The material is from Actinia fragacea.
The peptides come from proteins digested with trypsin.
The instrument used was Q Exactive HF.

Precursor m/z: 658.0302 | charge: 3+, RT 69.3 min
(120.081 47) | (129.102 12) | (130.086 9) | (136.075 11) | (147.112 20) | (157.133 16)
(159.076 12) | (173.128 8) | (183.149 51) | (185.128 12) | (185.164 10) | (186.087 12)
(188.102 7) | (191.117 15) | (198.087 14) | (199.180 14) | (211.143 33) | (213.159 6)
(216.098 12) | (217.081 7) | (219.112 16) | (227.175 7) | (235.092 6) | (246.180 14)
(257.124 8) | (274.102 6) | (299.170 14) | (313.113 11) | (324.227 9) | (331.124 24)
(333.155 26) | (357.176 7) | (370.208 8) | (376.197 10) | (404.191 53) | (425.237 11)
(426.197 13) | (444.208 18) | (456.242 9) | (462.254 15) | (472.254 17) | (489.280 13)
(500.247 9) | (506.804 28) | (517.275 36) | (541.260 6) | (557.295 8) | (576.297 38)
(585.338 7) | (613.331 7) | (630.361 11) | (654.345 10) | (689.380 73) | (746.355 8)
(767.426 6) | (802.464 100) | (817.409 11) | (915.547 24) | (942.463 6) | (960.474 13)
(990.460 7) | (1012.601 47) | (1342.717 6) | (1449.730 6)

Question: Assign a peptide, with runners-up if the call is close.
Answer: FANAIIGTGDPIILNSEVK - firm

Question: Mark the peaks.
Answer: y1 = 147.112 | y2 = 246.180 | y4 = 462.254 | y5 = 576.297 | y6 = 689.380 | y7 = 802.464 | y8 = 915.547 | y9 = 1012.601 | y9²⁺ = 506.804 | y13 = 1342.717 | b2 = 219.112 | b3 = 333.155 | b4 = 404.191 | b5 = 517.275 | b6 = 630.361 | b10 = 960.474 | y1-H2O = 129.102 | y1-NH3 = 130.086 | b5-NH3 = 500.247 | b6-NH3 = 613.331 | b10-H2O = 942.463 | a2 = 191.117 | a4 = 376.197 | a5 = 489.280 | internal AI-CO = 157.133 | internal GT = 159.076 | internal PI-CO = 183.149 | internal AI = 185.128 | internal AN = 186.087 | internal GTG-H2O = 198.087 | internal II-CO = 199.180 | internal PI = 211.143 | internal GTG = 216.098 | internal SE = 217.081 | internal II = 227.175 | internal ANA = 257.124 | internal TGD = 274.102 | internal NAI = 299.170 | internal NSE-H2O = 313.113 | internal PII = 324.227 | internal NSE = 331.124 | internal ANAI = 370.208 | internal LNSE = 444.208 | imm F = 120.081

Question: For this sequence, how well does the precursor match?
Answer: The m/z should be 658.0298 in theory, so the error is +0.5 ppm.

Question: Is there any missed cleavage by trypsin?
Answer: Missed sites: 0.